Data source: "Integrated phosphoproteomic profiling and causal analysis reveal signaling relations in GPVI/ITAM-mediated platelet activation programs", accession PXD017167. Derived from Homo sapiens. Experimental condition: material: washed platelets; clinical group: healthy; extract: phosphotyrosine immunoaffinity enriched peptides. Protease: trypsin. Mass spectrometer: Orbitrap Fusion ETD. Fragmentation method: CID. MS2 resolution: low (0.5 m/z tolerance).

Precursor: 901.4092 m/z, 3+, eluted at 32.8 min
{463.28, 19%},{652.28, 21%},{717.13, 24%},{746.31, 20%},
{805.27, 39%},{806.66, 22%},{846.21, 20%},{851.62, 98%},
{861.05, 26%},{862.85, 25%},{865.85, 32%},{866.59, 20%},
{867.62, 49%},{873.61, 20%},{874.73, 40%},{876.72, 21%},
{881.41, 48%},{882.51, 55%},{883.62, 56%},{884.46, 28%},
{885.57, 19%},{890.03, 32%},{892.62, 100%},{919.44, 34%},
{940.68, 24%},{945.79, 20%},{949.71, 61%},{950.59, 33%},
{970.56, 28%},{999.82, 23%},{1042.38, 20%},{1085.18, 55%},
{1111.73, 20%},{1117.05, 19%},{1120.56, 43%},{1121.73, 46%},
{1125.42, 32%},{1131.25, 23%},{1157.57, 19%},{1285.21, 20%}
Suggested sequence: [+229.1629]-GGSTSYGTGSETESPRNPSSAGSWN
Confidence: 85%
Other candidates: other, probability 15%
Chemical formula: C108[13C]4H169N32[15N]O45 | Theoretical neutral mass: 2701.2055 Da | Precursor mass error: +0.1 ppm | Matched intensity: 35% | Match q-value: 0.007 | Protein's organism: Homo sapiens | Stretches of unproven order: G1-S5, Y6-R16, P18-S20, G22-N25
Fragment assignments:
{463.28, 19%} y4+,{652.28, 21%} ?,{717.13, 24%} ?,{746.31, 20%} ?,
{805.27, 39%} y8+,{806.66, 22%} ?,{846.21, 20%} ?,{851.62, 98%} ?,
{861.05, 26%} ?,{862.85, 25%} ?,{865.85, 32%} ?,{866.59, 20%} ?,
{867.62, 49%} ?,{873.61, 20%} ?,{874.73, 40%} ?,{876.72, 21%} ?,
{881.41, 48%} ?,{882.51, 55%} ?,{883.62, 56%} b16-H2O++,{884.46, 28%} ?,
{885.57, 19%} ?,{890.03, 32%} ?,{892.62, 100%} b16++,{919.44, 34%} y9+,
{940.68, 24%} b8+ or b17-H2O++,{945.79, 20%} ?,{949.71, 61%} b17++,{950.59, 33%} ?,
{970.56, 28%} ?,{999.82, 23%} ?,{1042.38, 20%} y20++,{1085.18, 55%} b20++,
{1111.73, 20%} b21-H2O++,{1117.05, 19%} ?,{1120.56, 43%} b21++,{1121.73, 46%} ?,
{1125.42, 32%} ?,{1131.25, 23%} ?,{1157.57, 19%} ?,{1285.21, 20%} ?